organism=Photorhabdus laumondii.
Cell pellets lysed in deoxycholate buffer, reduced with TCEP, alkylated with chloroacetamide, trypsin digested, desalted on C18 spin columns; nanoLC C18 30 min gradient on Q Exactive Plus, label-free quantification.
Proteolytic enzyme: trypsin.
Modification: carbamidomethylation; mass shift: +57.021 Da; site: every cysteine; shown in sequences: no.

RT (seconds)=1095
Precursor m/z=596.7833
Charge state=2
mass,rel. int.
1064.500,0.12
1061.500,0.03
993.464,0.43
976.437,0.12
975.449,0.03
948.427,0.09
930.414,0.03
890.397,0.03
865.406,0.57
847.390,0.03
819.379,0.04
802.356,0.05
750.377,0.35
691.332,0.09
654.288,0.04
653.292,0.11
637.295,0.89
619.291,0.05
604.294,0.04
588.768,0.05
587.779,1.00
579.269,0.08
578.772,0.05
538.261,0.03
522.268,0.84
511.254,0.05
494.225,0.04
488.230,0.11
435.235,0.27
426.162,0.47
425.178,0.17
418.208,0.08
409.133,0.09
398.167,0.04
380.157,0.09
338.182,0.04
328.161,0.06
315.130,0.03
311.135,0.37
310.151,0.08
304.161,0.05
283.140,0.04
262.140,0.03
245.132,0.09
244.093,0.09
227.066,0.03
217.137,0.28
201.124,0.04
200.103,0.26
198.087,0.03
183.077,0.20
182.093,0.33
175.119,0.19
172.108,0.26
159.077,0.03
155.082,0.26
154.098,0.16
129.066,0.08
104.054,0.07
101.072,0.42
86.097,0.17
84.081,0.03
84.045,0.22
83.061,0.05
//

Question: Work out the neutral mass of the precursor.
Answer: 1191.552 Da [(m/z − 1.00728) × 2].

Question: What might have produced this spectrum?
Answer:
#1 QAQDIDSPYR: high

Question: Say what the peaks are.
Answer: 587.779 precursor-H2O²⁺ | 637.295 y5 | 522.268 y4 | 865.406 y7 | 426.162 b4-NH3 | 993.464 y8 | 101.072 a1 | 311.135 b3-NH3 | 750.377 y6 | 182.093 b2-H2O | 435.235 y3 | 200.103 b2 | 172.108 a2 | 84.045 immonium Q-NH3 | 183.077 b2-NH3 | 175.119 y1 | 425.178 b4-H2O | 86.097 immonium L/I | 976.437 y8-NH3 | 1064.500 y9 | 488.230 y8-H2O²⁺ | 653.292 b6-H2O | 244.093 int QD | 310.151 b3-H2O | 418.208 y3-NH3 | 328.161 b3 | 654.288 b6-H2O M+1 | 338.182 y2 | 975.449 y8-H2O | 315.130 int AQD | 538.261 b5-H2O | 847.390 y7-H2O
Probably mixed in: MLEQSGGDLDK (2+, m/z 596.78): 245.132 b2 | 262.140 y2 | 604.294 y6 | 691.332 y7 | 819.379 y8 | 948.427 y9 | 1061.500 y10